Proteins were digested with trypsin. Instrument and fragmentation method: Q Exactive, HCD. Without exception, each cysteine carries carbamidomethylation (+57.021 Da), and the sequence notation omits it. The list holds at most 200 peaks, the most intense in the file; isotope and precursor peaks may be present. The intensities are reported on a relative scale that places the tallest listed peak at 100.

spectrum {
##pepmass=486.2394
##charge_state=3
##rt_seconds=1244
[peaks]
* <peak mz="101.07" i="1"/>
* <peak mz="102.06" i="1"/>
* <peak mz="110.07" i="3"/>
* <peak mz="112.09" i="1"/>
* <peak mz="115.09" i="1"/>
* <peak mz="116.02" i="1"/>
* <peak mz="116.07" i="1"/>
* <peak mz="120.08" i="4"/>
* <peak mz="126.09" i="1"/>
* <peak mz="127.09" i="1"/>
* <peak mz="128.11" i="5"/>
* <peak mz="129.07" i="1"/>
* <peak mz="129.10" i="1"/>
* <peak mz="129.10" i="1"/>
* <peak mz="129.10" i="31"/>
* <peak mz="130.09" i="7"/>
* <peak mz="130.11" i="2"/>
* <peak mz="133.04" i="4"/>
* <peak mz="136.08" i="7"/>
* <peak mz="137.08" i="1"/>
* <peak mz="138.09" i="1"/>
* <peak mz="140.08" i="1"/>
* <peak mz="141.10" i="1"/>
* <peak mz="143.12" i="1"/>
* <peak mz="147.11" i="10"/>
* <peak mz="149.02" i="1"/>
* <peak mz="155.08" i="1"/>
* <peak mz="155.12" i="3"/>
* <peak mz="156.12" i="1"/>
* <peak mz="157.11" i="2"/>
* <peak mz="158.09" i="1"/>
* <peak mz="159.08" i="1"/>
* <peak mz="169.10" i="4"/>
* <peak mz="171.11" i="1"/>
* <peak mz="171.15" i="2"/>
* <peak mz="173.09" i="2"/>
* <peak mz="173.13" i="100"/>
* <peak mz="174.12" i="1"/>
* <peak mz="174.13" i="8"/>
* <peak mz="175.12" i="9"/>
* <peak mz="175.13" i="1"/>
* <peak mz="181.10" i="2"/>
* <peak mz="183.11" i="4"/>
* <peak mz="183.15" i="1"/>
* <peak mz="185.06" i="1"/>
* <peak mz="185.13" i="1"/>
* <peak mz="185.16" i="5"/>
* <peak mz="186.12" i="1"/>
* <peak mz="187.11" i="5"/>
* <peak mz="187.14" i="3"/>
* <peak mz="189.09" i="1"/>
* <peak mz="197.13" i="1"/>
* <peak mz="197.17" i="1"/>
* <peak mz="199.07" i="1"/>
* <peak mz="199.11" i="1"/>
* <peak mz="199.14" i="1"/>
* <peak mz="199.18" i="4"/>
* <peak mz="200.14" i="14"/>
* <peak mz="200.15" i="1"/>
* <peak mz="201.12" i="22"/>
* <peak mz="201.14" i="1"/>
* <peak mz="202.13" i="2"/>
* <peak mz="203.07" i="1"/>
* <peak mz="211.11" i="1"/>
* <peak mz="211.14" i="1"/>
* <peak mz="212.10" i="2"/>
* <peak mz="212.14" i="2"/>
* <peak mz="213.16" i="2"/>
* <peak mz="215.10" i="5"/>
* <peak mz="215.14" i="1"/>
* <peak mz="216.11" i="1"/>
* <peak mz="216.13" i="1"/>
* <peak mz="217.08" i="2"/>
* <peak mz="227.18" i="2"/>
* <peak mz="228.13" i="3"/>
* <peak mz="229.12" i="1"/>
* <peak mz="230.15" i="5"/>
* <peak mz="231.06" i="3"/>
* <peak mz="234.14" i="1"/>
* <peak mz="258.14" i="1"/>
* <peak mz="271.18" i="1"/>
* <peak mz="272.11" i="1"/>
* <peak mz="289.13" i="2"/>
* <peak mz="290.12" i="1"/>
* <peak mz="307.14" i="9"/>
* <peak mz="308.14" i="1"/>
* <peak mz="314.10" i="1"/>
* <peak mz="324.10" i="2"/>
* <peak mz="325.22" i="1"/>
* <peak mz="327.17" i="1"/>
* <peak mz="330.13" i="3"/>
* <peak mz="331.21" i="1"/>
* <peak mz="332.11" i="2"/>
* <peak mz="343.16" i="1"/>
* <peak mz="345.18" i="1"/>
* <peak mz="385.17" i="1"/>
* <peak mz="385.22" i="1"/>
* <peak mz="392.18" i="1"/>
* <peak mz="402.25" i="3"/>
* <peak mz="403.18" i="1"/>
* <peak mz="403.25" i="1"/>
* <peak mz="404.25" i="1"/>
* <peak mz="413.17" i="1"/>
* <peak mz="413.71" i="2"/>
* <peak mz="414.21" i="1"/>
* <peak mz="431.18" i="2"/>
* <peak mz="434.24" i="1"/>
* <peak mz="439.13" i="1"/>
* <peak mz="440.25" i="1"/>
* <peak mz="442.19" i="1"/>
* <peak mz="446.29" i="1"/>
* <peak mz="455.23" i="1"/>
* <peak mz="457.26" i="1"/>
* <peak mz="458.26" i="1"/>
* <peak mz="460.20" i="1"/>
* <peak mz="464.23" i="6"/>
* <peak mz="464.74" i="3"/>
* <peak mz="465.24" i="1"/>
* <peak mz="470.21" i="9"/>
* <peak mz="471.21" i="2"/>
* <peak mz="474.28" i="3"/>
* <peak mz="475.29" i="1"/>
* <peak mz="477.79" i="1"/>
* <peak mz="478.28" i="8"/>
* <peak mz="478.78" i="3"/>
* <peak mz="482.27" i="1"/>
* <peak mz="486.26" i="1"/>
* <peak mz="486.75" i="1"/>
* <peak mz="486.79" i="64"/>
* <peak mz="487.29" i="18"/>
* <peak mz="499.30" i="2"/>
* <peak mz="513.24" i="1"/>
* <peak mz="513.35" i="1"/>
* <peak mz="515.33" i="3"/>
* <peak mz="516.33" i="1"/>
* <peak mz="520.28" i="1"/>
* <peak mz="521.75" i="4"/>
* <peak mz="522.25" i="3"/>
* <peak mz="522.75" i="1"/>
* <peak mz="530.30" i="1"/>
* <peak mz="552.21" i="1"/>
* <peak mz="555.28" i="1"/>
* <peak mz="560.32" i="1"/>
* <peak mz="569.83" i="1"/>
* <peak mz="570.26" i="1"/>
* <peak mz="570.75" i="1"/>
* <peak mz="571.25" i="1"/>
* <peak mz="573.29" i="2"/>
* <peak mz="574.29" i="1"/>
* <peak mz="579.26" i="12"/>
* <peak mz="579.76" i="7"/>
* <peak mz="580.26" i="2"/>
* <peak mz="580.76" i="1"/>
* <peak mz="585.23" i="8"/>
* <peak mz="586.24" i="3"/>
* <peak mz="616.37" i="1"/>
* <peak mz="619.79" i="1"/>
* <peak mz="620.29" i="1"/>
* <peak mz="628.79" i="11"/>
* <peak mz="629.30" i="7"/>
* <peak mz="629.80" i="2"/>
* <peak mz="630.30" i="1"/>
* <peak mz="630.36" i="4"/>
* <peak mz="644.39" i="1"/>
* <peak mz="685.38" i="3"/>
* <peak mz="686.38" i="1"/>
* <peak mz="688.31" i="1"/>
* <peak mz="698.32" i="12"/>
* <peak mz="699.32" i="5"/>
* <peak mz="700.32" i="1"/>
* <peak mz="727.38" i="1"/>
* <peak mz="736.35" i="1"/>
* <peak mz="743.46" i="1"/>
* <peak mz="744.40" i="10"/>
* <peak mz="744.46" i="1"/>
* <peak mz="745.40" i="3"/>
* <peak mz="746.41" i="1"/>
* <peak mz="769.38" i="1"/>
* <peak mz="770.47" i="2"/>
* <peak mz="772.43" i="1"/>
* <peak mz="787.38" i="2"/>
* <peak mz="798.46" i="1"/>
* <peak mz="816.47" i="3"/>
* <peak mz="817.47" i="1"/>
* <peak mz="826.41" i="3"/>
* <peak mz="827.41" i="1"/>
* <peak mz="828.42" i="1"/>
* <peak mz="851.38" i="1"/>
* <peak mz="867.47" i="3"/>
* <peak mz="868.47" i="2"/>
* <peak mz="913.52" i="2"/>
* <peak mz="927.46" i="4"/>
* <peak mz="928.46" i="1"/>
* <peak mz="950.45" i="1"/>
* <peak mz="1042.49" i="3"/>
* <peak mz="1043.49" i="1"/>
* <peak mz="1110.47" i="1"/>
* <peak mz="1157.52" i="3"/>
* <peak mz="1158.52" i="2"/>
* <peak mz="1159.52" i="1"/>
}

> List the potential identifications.
SLVDDTKIDYCK
Confidence: confident, 99%

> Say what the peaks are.
129.10 is y1-H2O, 130.09 is y1-NH3, 130.11 is y1-H2O M+1, 133.04 is immonium C(cam), 136.08 is immonium Y, 137.08 is immonium Y M+1, 147.11 is y1, 173.13 is a2, 174.13 is a2 M+1, 183.11 is b2-H2O, 185.16 is int. LV-CO, 187.11 is int. VD-CO, 189.09 is int. DT-CO, 199.07 is int. DT-H2O, 201.12 is b2, 202.13 is b2 M+1, 203.07 is int. DD-CO, 212.14 is int. TK-H2O, 213.16 is int. LV, 215.10 is int. VD, 216.11 is int. VD M+1, 217.08 is int. DT, 229.12 is int. ID, 230.15 is int. TK, 231.06 is int. DD, 289.13 is y2-H2O, 290.12 is y2-NH3, 307.14 is y2, 308.14 is y2 M+1, 314.10 is int. DDT-H2O, 324.10 is int. YC, 327.17 is int. DTK-H2O, 330.13 is int. VDD, 332.11 is int. DDT, 345.18 is int. DTK, 392.18 is int. IDY, 413.71 is y6++, 414.21 is y6++ M+1, 431.18 is int. VDDT, 439.13 is int. DYC, 455.23 is y7-H2O++, 458.26 is int. DTKI, 460.20 is int. DDTK, 464.23 is y7++, 464.74 is y7++ M+1, 465.24 is y7++ M+2, 470.21 is y3, 471.21 is y3 M+1, 520.28 is int. KIDY, 521.75 is y8++, 522.25 is y8++ M+1, 522.75 is y8++ M+2, 552.21 is int. IDYC, 570.26 is y9-H2O++, 579.26 is y9++, 579.76 is y9++ M+1, 580.26 is y9++ M+2, 580.76 is y9++ M+3, 585.23 is y4, 586.24 is y4 M+1, 619.79 is y10-H2O++, 628.79 is y10++, 629.30 is y10++ M+1, 629.80 is y10++ M+2, 630.30 is y10++ M+3, 698.32 is y5, 699.32 is y5 M+1, 700.32 is y5 M+2, 826.41 is y6, 827.41 is y6 M+1, 828.42 is y6 M+2, 927.46 is y7, 928.46 is y7 M+1, 1042.49 is y8, 1043.49 is y8 M+1, 1157.52 is y9, 1158.52 is y9 M+1, 1159.52 is y9 M+2

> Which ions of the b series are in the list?
b2.

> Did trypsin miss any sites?
Missed cleavages: 1; C-terminal to K7.